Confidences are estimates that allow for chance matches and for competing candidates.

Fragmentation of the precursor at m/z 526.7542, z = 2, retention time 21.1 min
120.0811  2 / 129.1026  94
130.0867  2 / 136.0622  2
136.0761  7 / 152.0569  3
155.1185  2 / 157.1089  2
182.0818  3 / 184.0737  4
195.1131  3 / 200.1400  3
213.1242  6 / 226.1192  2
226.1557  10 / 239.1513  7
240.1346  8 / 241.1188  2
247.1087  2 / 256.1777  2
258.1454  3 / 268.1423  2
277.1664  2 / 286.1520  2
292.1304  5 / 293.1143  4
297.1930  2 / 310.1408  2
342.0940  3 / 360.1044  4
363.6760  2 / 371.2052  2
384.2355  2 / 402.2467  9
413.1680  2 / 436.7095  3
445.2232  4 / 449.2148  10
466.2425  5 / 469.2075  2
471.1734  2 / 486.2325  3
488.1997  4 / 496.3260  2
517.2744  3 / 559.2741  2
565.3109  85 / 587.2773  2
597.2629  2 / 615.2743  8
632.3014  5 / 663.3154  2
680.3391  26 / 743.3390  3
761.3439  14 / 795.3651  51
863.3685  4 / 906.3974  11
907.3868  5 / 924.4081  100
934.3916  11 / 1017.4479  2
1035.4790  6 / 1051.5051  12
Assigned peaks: 182.08 is y1, 310.14 is y2, 466.24 is y3, 565.31 is y4, 680.34 is y5, 795.37 is y6, 924.41 is y7, 258.15 is b2, 488.20 is b4, 292.13 is y2-H2O, 293.11 is y2-NH3, 449.21 is y3-NH3, 663.32 is y5-NH3, 906.40 is y7-H2O, 907.39 is y7-NH3, 240.13 is b2-H2O, 241.12 is b2-NH3, 471.17 is b4-NH3, 363.68 is b6-NH3++, 256.18 is int(VR), 342.09 is int(EDD-H2O), 360.10 is int(EDD), 371.21 is int(DVR), 384.24 is int(VRQ), 486.23 is int(DDVR), 136.08 is immonium Y
Interpretation: KEDDVRQY
Confidence: 0.99
Other possibilities: nothing close
PTMs: none
Formula: C44H69N13O17
Monoisotopic mass: 1051.4934 Da
Mass error: +0.4 ppm
Intensity explained: 59%
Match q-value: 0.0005
From protein: Small ribosomal subunit protein eS6 (RPS6, P62753)
Order not shown by the fragments: none

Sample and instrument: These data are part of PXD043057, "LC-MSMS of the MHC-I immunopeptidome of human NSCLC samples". Species of origin: Homo sapiens. Sample conditions: material: lung tumor tissue; clinical group: non-small cell lung carcinoma; extract: MHC class I immunoprecipitation (W6/32), eluted peptides. The peptides were analyzed without enzymatic digestion. Recorded on orbitrap.